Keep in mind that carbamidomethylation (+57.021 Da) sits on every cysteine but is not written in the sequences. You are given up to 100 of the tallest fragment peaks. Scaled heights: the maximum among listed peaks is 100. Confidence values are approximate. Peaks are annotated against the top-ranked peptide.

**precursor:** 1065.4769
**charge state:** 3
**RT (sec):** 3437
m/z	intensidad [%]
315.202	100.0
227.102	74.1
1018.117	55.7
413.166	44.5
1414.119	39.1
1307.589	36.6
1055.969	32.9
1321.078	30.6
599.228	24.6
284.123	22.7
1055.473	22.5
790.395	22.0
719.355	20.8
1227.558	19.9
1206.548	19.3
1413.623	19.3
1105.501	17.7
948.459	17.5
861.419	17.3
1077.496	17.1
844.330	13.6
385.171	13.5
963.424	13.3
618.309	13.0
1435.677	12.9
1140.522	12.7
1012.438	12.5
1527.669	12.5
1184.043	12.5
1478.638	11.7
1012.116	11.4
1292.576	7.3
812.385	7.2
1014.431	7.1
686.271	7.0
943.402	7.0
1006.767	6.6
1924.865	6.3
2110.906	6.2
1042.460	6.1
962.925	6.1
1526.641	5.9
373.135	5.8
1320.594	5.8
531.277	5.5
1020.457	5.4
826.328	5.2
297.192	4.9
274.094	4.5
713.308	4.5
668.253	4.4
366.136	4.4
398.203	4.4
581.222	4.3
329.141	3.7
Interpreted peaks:
315.202  y_3 +PAK
531.277  y_5 +SE
618.309  y_6 +S
719.355  y_7 +T
790.395  y_8 +A
861.419  y_9 +A
948.459  y_10 +S
1077.496  y_11 +E
1206.548  y_12 +E
1307.589  y_13 +T
1435.677  y_14 +K
812.385  y_16++ +ST
1924.865  y_19 +GED
962.925  y_19++
1055.473  y_21++ +AN
1140.522  y_23++ +AV
1184.043  y_24++ +S
1227.558  y_25++ +S
1320.594  y_27++ +GE
1413.623  y_29++ +GE
1018.117  y_31+++ +PE
297.192  y_3-H2O
227.102  internal-PE
284.123  internal-PEG
373.135  internal-EGEG
385.171  internal-SEPA
413.166  internal-PEGE
599.228  internal-PEGEGE
963.424  y_19++ 13C
1055.969  y_21++ 13C
1414.119  y_29++ 13C
Peptide: AAPEGEGESSAVANGEDSTKTEESAATSSEPAK
Confidence: very high, 99%
Could also be: none in contention
Modified residues: none; Molecular formula: C127H204N36O60; Precursor mass error: +2.2 ppm; Explained intensity: 78%; Backbone bonds with an ion: 20 of 32; Protein match: Myristoylated alanine-rich C-kinase substrate (marcksb, F6NXD5); Location: 78-110; Order not fixed by the main ion series: P3-E4, G5-E6, G7-E8, A11-V12, A13-N14, G15-D17, S18-T19, S29-E30, P31-K33

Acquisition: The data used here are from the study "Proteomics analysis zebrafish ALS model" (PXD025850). This sample is of Danio rerio origin. Conditions of this sample: material: whole larvae; time: 6 days post fertilization. Digestion was done with trypsin. MS used: Q Exactive.